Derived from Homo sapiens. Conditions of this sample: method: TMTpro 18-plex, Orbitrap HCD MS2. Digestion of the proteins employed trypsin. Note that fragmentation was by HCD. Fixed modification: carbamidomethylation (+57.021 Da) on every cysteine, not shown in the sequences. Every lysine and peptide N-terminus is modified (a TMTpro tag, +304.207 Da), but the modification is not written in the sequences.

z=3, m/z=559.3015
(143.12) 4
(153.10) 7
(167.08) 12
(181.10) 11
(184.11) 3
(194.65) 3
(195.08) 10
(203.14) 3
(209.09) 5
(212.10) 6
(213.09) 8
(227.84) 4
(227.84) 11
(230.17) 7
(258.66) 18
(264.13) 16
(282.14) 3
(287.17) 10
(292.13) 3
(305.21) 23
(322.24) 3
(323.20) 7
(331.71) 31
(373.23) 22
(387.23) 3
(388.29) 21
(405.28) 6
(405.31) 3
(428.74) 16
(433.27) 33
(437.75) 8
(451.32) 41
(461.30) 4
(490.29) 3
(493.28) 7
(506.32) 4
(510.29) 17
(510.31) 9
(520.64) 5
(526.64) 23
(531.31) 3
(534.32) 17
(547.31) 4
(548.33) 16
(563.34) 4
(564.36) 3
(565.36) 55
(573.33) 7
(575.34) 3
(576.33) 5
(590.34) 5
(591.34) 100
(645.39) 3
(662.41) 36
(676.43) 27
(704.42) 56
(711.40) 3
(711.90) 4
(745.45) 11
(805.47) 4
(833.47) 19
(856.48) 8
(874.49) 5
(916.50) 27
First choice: QTGIET[+79.9663]PNK
ID confidence: very high, 99%
PTMs: phosphorylation on T6; Monoisotopic mass: 1674.8839 Da; Precursor error: -0.7 ppm; From protein: Nuclear pore complex protein Nup153 (NUP153, P49790); Observed mass: 1674.883 Da; Order taken from the database: none
Ion assignments: 451.32 = y1 | 565.36 = y2 | 662.41 = y3 | 331.71 = y3 2+ | 433.27 = b1 | 534.32 = b2 | 591.34 = b3 | 704.42 = b4 | 833.47 = b5 | 548.33 = y2-NH3 | 645.39 = y3-NH3 | 323.20 = y3-NH3 2+ | 745.45 = y4-H3PO4 | 373.23 = y4-H3PO4 2+ | 874.49 = y5-H3PO4 | 437.75 = y5-H3PO4 2+ | 573.33 = b3-H2O | 916.50 = b6-H3PO4 | 405.28 = a1 | 506.32 = a2 | 563.34 = a3 | 676.43 = a4 | 805.47 = a5 | 526.64 = p-H3PO4 3+ | 184.11 = internal-PN-CO | 212.10 = internal-PN | 305.21 = cleaved tag